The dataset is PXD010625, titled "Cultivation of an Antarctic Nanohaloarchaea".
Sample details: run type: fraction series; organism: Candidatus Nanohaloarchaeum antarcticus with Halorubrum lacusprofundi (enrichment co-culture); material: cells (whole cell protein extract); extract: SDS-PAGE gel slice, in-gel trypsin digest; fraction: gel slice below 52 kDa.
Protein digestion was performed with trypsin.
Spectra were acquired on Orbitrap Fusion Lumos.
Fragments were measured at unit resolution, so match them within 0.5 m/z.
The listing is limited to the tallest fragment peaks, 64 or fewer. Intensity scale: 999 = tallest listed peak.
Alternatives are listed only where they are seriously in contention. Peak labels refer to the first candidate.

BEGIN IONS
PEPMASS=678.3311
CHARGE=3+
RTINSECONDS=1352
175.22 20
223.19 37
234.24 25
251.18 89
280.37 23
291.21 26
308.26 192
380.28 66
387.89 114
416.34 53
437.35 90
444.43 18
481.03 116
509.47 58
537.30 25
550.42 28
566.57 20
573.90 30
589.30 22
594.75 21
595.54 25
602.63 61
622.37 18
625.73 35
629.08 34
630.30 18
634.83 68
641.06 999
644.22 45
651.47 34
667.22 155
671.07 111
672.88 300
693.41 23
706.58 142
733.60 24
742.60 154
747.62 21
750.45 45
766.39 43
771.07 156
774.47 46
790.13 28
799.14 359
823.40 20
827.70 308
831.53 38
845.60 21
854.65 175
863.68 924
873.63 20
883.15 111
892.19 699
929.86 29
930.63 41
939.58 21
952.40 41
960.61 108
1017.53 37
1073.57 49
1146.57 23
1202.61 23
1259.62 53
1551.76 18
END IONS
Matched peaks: -
Call: unknown
Observed mass: 2031.971 Da